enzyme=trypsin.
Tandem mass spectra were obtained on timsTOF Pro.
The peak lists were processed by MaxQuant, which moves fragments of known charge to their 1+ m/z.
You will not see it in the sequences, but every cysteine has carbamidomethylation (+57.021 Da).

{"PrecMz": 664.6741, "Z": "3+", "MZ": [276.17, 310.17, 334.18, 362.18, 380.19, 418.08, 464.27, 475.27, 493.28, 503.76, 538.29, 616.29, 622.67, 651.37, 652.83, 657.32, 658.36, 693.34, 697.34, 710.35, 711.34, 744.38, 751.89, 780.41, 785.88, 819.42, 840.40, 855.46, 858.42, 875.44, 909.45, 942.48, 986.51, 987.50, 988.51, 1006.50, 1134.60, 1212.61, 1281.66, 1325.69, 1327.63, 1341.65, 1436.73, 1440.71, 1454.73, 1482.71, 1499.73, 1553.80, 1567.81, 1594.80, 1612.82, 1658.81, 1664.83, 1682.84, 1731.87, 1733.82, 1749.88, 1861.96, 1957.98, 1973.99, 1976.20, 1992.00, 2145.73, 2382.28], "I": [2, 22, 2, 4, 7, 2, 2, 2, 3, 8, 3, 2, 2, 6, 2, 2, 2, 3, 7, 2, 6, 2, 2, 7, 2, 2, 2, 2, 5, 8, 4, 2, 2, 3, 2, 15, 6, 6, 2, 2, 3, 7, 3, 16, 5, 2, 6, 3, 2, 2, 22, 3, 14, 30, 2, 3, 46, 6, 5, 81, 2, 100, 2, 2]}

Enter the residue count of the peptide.
The peptide is 15 residues long.

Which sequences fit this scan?
#1 EIHLW(diox)FKPEELIDYK: fairly confident, 90%

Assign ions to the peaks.
internal FK at 276.17; y2 at 310.17; b3-H2O at 362.18; b3 at 380.19; b4-H2O at 475.27; b4 at 493.28; y8(2+) at 503.76; y4 at 538.29; internal HLW(diox)F at 616.29; y5 at 651.37; b5-H2O at 693.34; internal PEELID at 697.34; b5 at 711.34; y6 at 780.41; b6-H2O at 840.40; b6 at 858.42; y13(2+) at 875.44; y7 at 909.45; b7 at 986.51; y8 at 1006.50; y9 at 1134.60; b9 at 1212.61; y10 at 1281.66; b10 at 1341.65; b11-H2O at 1436.73; b11 at 1454.73; y11-NH3 at 1482.71; y11 at 1499.73; b12 at 1567.81; y12-H2O at 1594.80; y12 at 1612.82; b13-H2O at 1664.83; b13 at 1682.84; y13-H2O at 1731.87; y13 at 1749.88; prec at 1992.00

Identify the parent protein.
Nucleoside diphosphate kinase B (Nme2, Q01768), residues 129 to 143; number of other genes with the same peptide: 1.

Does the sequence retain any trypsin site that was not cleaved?
No missed sites.

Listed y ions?
y2, y4, y5, y6, y7, y8, y9, y10, y11, y12 and y13.

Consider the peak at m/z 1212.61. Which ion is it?
What appears at m/z 1212.61 is b9, namely the first 9 residues (EIHLWFKPE), charge 1+.